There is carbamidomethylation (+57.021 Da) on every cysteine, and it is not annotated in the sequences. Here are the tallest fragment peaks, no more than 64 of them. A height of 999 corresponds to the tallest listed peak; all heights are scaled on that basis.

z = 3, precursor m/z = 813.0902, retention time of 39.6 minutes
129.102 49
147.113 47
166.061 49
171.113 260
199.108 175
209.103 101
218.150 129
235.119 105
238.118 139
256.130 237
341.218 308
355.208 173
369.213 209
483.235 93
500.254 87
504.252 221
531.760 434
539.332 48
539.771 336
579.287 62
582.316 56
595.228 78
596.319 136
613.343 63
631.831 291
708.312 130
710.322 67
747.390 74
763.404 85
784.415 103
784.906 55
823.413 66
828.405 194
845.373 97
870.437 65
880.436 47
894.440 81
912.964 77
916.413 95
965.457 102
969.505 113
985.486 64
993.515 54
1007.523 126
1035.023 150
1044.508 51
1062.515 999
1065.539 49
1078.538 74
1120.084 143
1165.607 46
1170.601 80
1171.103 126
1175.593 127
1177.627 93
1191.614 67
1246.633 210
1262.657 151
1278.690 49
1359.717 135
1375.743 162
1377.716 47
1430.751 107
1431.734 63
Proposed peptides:
1. PTGIMLEQHAIAIPHCEAIHAK | very strong, 99%
Formula: C107H173N31O30S2
Monoisotopic mass: 2436.2406 Da
Error: +3.3 ppm
Share of listed intensity explained: 84%
Backbone bonds with an ion: 19 of 21
Organism: Escherichia coli
Precursor neutral mass: 2436.249 Da
Order not shown by the fragments: E7-Q8, C16-E17
Peak assignments: 129.10 y1-H2O, 147.11 y1, 171.11 a2, 199.11 b2, 209.10 internal-HA, 218.15 y2, 235.12 internal-PH, 238.12 b3-H2O, 256.13 b3, 341.22 a4, 355.21 y3, 369.21 b4, 483.24 y8++, 500.25 b5, 504.25 b9++, 531.76 y9++, 539.33 y5, 539.77 b10++, 595.23 internal-PHCEA, 596.32 b11++, 613.34 b6, 631.83 b12++, 708.31 internal-PHCEAI, 784.42 y14++, 828.41 y7, 870.44 b8, 912.96 y16++, 965.46 y8, 969.51 y17++, 985.49 b18++, 1035.02 y18++, 1044.51 y9-H2O, 1062.52 y9, 1078.54 b10, 1120.08 y20++, 1170.60 y21++, 1171.10 y21++ iso1, 1175.59 y10, 1191.61 b11, 1246.63 y11, 1262.66 b12, 1359.72 y12, 1375.74 b13, 1430.75 y13

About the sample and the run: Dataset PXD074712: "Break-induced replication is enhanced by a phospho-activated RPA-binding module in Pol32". The study's record names Escherichia coli and Saccharomyces cerevisiae. Sample details: material: recombinant Trx-Pol32 RBM (aa 248-264) fusion protein expressed in E. coli; treatment: in vitro kinase reaction with TAP-tagged Rim11. enzyme=trypsin. Instrument used: Orbitrap Exploris 480. Fragmentation used: HCD.